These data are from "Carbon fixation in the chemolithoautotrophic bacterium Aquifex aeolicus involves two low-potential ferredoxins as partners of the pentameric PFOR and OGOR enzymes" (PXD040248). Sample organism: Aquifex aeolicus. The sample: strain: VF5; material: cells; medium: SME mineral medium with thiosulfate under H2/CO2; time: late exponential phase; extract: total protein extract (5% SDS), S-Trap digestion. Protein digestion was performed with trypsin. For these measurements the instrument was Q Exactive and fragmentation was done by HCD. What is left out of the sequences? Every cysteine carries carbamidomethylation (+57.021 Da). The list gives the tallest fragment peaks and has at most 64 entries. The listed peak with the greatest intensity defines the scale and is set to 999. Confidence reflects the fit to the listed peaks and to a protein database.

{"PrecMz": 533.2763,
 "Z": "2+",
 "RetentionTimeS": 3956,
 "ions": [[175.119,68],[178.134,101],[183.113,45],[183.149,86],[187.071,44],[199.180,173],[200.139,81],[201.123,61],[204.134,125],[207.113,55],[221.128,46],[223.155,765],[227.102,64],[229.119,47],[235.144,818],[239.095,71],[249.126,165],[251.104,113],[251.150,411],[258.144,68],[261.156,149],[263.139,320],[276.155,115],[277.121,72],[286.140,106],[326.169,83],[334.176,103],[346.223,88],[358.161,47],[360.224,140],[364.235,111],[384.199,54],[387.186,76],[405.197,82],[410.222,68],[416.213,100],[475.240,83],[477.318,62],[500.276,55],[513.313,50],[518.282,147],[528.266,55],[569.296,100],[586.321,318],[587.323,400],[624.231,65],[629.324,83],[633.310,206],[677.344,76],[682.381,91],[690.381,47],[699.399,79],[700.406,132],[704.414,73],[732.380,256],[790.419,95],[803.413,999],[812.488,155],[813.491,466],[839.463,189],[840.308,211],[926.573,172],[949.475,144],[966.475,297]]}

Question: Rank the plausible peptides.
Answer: VYAVDLEEK
Conf.: confident

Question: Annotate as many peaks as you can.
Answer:
mz,ion
235.144,a2
258.144,y2-H2O
263.139,b2
276.155,y2
286.140,AVD internal
334.176,b3
358.161,DLE internal
387.186,y3-H2O
405.197,y3
500.276,y4-H2O
518.282,y4
633.310,y5
732.380,y6
803.413,y7
966.475,y8
Probably mixed in: HIILPEVGGK [z=2] - y2 204.134, b2 251.150, y3 261.156, y4 360.224, b3 364.235, b4 477.318, y6 586.321, y7 699.399, y8 812.488